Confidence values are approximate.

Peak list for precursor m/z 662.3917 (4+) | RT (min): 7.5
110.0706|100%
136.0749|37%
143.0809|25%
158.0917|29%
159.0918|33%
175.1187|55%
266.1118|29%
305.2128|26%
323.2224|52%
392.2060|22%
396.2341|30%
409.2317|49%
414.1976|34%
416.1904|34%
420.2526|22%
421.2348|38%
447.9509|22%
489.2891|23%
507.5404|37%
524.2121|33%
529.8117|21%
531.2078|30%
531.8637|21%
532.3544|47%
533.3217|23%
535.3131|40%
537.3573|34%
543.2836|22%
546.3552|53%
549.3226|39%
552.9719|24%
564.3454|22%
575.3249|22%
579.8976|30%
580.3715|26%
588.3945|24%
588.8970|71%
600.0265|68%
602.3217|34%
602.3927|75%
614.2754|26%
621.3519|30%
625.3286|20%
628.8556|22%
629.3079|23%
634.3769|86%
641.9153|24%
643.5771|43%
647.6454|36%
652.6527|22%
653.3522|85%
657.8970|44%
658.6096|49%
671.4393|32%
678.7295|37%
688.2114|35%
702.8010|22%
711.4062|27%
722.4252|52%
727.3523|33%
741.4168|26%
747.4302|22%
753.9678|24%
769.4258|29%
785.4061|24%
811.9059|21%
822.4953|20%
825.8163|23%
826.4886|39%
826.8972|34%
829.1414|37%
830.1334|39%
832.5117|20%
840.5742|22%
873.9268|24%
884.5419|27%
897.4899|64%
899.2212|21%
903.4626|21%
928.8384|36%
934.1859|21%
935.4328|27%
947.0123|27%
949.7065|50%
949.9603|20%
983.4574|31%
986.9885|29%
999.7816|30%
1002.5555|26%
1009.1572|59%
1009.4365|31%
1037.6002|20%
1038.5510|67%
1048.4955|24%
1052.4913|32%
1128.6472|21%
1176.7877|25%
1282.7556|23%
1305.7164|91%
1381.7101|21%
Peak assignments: 175.1187 y1 +R; 409.2317 y3 +PH; 722.4252 y6 +LSL; 1038.5510 y9 +GC[Carbamidomethyl]V; 1305.7164 y12 +PGL; 653.3522 y12(2+); 546.3552 b5(2+); 671.4393 b7(2+) +LH; 447.9509 b7(3+); 158.0917 y1-17; 392.2060 y3-17; 769.4258 y14-18(2+); 947.0123 y18-17(2+); 537.3573 b5-18(2+); 657.8970 p-18(4+); 110.0706 imm. H; 305.2128 cleaved tag
Candidate peptides:
1) [TMTpro]-K[TMTpro]PIGSLHPGLGC[Carbamidomethyl]VLSLPHR | 90%
Mods: a TMTpro tag on the N-terminus, a TMTpro tag on K1 and carbamidomethylation on C12 | Chemical formula: C107[13C]14H202N30[15N]4O29S | Matched intensity: 24% | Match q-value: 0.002 | Source protein: IQ motif and SEC7 domain-containing protein 1 (IQSEC1, Q6DN90) | Taxon: Homo sapiens | Stretches of unproven order: K1-S5, L6-H7, P8-L10, G11-V13, L14-L16, P17-H18

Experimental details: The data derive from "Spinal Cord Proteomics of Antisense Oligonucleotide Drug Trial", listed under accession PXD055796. Sample from Homo sapiens. Sample conditions: run type: fraction series; material: spinal cord tissue; extract: high-pH reversed-phase peptide fraction; fraction: 49. Proteins were digested with trypsin. The peptide ions were fragmented by HCD; the mass spectrometer was Orbitrap Astral.